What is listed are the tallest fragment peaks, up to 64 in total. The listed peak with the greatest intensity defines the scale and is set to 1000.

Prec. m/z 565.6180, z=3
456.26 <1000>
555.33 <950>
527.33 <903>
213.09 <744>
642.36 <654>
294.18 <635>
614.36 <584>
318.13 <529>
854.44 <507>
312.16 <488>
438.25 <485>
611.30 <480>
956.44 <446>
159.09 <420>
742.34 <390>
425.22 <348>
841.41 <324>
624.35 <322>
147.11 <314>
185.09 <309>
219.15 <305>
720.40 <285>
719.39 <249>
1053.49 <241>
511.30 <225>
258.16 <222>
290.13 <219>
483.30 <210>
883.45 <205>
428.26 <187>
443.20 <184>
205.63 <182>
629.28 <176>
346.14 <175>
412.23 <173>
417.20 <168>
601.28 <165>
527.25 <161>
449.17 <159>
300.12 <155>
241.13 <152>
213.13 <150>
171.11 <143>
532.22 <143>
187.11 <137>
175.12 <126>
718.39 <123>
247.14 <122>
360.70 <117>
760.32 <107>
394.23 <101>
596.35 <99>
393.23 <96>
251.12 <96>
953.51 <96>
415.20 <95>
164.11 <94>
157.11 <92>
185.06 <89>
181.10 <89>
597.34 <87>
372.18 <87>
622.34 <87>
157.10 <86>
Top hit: RTPTVSPDVMWMFK, probability 0.99
Mods: none
Molecular formula: C77H119N19O20S2
Precursor error: +0.1 ppm
Matched intensity: 77%
Backbone bonds with an ion: 11 of 13
Measured neutral mass: 1693.832 Da
Residues the ladder does not order: R1-T2, P3-T4
Ion assignments: 147.11 [y1], 294.18 [y2], 425.22 [y3], 611.30 [y4], 742.34 [y5], 841.41 [y6], 956.44 [y7], 1053.49 [y8], 527.25 [y8++], 258.16 [b2], 456.26 [b4], 555.33 [b5], 642.36 [b6], 854.44 [b8], 953.51 [b9], 241.13 [b2-NH3], 438.25 [b4-H2O], 624.35 [b6-H2O], 428.26 [a4], 527.33 [a5], 614.36 [a6], 157.10 [int SP-CO], 185.09 [int SP], 187.11 [int VS], 213.09 [int PD], 290.13 [int MW-CO], 300.12 [int SPD], 312.16 [int PDV], 318.13 [int MW], 346.14 [int DVM], 443.20 [int PDVM], 449.17 [int MWM], 532.22 [int DVMW], 629.28 [int PDVMW], 760.32 [int PDVMWM], 159.09 [W immonium]

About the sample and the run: Organism: Equus caballus. Plasma lysed in Na2CO3 with inhibitors, sonicated, urea/thiourea denatured, reduced (DTT), alkylated (iodoacetamide), Lys-C/trypsin digested, lipids precipitated with formic acid, desalted; processed in batches of 12; LC-MS/MS on Orbitrap (Exactive Plus / Exploris 480). The proteins were cleaved with trypsin. Ions fragmented via HCD.